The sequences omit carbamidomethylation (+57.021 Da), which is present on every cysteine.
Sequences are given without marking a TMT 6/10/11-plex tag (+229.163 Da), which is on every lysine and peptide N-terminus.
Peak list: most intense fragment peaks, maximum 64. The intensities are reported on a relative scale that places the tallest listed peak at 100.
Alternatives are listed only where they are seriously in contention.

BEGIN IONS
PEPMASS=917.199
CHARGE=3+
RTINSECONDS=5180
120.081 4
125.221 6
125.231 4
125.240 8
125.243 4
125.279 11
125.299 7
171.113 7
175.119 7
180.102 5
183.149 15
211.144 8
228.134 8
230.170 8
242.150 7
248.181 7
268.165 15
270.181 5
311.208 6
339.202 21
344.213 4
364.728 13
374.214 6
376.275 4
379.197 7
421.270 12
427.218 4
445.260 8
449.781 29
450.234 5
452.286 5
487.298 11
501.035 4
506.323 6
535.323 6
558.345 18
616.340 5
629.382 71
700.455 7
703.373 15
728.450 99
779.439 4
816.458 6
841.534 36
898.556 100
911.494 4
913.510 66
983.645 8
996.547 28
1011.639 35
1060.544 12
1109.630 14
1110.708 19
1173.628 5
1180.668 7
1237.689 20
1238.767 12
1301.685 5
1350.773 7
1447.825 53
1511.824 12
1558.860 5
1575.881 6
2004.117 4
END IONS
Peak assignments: 175.119 -> y1 +R; 374.214 -> y3 +QA; 487.298 -> y4 +I; 616.340 -> y5 +E; 703.373 -> y6 +S; 816.458 -> y7 +I; 913.510 -> y8 +P; 1060.544 -> y9 +M[Oxidation]; 1173.628 -> y10 +I; 1301.685 -> y12 +GA; 1511.824 -> y14 +PL; 344.213 -> b1 +N; 445.260 -> b2 +T; 558.345 -> b3 +L; 629.382 -> b4 +A; 728.450 -> b5 +V; 841.534 -> b6 +I; 898.556 -> b7 +G; 1011.639 -> b8 +L; 1110.708 -> b9 +V; 1238.767 -> b10 +Q; 996.547 -> y9-CH4SO; 1109.630 -> y10-CH4SO; 1180.668 -> y11-CH4SO; 1237.689 -> y12-CH4SO; 1350.773 -> y13-CH4SO; 1447.825 -> y14-CH4SO; 1575.881 -> y15-CH4SO; 2004.117 -> y19-H2O; 700.455 -> a5; 983.645 -> a8; 171.113 -> internal AV; 183.149 -> internal PL-CO; 211.144 -> internal PL; 228.134 -> internal VQ; 242.150 -> internal IQ; 268.165 -> internal PLG; 270.181 -> internal VIG; 339.202 -> internal QPL; 427.218 -> internal PISE; 452.286 -> internal PLGAI; 230.170 -> whole tag
What it could be:
1. NTLAVIGLVQPLGAIM[Oxidation]PISEIQAR (prob. 0.99)
Mods: oxidation on M16; Molecular formula: C120[13C]4H214N31[15N]O35S; Matched intensity: 84%; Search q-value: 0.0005; Precursor neutral mass: 2748.575 Da

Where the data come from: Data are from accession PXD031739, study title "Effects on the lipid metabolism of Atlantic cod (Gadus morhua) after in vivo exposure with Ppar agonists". The sample was obtained from Gadus morhua. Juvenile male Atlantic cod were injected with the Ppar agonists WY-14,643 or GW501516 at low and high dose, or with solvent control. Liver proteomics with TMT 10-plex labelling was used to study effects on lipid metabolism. Sample details: material: liver. The digest was prepared with trypsin. Instrument: Q Exactive; fragmentation: HCD.